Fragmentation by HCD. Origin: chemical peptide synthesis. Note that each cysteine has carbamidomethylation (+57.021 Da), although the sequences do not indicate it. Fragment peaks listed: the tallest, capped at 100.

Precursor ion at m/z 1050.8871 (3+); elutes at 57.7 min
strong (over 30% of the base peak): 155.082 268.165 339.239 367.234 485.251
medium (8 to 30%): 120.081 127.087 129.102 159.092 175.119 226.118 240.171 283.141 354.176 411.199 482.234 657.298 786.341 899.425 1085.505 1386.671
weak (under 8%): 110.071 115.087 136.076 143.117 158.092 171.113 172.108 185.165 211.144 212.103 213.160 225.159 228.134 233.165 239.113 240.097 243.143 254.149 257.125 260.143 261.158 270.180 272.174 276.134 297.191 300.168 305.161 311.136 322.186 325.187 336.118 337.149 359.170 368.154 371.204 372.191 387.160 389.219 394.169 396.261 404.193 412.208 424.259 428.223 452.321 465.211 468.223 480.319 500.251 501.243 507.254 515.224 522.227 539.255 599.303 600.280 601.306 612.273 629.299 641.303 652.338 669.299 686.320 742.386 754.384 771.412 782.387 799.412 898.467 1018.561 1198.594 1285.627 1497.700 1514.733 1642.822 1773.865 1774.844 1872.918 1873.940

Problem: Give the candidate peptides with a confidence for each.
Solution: {"PGLVIGPQQQFLVMKQTSLWLEGDYFR": "high, 99%"}

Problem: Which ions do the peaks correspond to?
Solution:
F immonium 120.081
a2+ 127.087
Y immonium 136.076
internal GL-CO 143.117
b2+ 155.082
y1-NH3+ 158.092
W immonium 159.092
internal GL 171.113
y1+ 175.119
internal LV-CO 185.165
internal LV 213.160
internal PQ 226.118
internal FL-CO 233.165
a3+ 240.171
internal QQ 257.125
internal MK 260.143
internal FL 261.158
b3+ 268.165
internal GLV 270.180
internal LW-CO 272.174
internal QF 276.134
internal GPQ 283.141
internal LW 300.168
y2-NH3+ 305.161
y2+ 322.186
internal GDY 336.118
a4+ 339.239
internal PQQ 354.176
b4+ 367.234
internal QFL 389.219
internal QQF 404.193
internal GPQQ 411.199
a5+ 452.321
y3-NH3+ 468.223
b5+ 480.319
internal PQQQ 482.234
y3+ 485.251
y4+ 600.280
y5+ 657.298
internal PQQQFL 742.386
y6+ 786.341
y7+ 899.425
b10+ 1018.561
y8+ 1085.505
y9+ 1198.594
y10+ 1285.627
y11+ 1386.671
y12-NH3+ 1497.700
y12+ 1514.733
y13+ 1642.822
y14+ 1773.865
y15+ 1872.918

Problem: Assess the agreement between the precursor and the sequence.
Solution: That is an error of +0.7 ppm, since the calculated m/z is 1050.8863.

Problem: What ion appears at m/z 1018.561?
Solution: That's b10+ at m/z 1018.561, in other words the first 10 residues (PGLVIGPQQQ), charge 1+.